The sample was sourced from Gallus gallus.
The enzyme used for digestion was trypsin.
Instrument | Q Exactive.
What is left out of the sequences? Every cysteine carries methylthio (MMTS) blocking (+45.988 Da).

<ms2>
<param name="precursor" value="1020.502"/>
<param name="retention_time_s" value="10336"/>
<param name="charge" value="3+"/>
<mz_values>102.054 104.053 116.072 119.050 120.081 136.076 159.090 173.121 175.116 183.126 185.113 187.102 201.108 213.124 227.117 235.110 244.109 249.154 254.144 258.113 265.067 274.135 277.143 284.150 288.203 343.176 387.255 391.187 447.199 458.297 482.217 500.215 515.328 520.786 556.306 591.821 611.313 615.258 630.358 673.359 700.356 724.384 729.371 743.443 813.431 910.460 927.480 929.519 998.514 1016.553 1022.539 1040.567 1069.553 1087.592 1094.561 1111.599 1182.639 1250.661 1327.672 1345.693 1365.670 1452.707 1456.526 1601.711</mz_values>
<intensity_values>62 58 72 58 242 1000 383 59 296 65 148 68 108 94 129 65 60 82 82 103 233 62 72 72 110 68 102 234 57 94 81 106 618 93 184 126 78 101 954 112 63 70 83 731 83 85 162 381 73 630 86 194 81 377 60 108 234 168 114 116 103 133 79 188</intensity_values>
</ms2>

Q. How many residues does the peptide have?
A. 28 amino acid residues.

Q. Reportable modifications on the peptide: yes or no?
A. Yes - deamidation on N23.

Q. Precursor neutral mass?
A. A neutral mass of 3058.484 Da follows from (m/z − 1.00728) × 3.

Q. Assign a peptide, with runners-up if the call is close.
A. LGTVEEIANLAAYLCSDYASWIN[+0.9840]GAVIR (very strong)

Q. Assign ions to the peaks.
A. 175.116 -> y1; 288.203 -> y2; 515.328 -> y5; 630.358 -> y6; 743.443 -> y7; 929.519 -> y8; 1016.553 -> y9; 1087.592 -> y10; 1250.661 -> y11; 1365.670 -> y12; 1452.707 -> y13; 1601.711 -> y14; 813.431 -> b8; 927.480 -> b9; 1040.567 -> b10; 1111.599 -> b11; 1182.639 -> b12; 1345.693 -> b13; 724.384 -> b7-H2O; 910.460 -> b9-NH3; 1022.539 -> b10-H2O; 1094.561 -> b11-NH3; 1327.672 -> b13-H2O; 235.110 -> AY internal; 102.054 -> immonium E; 136.076 -> immonium Y; 159.090 -> immonium W